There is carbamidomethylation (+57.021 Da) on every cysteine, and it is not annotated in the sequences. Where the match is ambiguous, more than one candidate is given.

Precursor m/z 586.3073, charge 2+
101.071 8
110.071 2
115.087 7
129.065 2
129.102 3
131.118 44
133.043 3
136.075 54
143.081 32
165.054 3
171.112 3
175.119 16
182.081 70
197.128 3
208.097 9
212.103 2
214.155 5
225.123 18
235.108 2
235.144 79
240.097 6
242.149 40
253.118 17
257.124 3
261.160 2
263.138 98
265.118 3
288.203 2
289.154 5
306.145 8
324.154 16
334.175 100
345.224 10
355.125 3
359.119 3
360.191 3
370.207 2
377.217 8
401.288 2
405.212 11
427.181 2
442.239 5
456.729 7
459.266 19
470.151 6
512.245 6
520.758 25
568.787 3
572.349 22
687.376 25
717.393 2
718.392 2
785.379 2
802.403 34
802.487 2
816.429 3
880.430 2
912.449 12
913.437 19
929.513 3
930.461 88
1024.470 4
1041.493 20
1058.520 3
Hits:
* LQQDDINGIR 0.99
Mods: none
Molecular formula: C48H82N16O18
Cleavages seen: 9 of 9
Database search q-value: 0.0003
Measured neutral mass: 1170.600 Da
Order not fixed by the main ion series: none
Annotated peaks: y1 = 175.119, y2 = 288.203, y3 = 345.224, y4 = 459.266, y5 = 572.349, y6 = 687.376, y7 = 802.403, y8 = 930.461, y9 = 1058.520, b2 = 242.149, b3 = 370.207, y4-NH3 = 442.239, y7-NH3 = 785.379, y8-H2O = 912.449, y8-NH3 = 913.437, y8-H2O²⁺ = 456.729, y9-NH3 = 1041.493, y9-H2O²⁺ = 520.758, b2-NH3 = 225.123, a2 = 214.155, internal-QDD = 359.119, imm Q = 101.071

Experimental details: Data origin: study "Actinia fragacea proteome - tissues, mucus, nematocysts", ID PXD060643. Material from Actinia fragacea was analysed. Conditions of this sample: material: nematocysts; extract: SDT buffer protein extract, trypsin digest. Digestion of the proteins employed trypsin. The mass spectrometer used for acquisition was Q Exactive HF.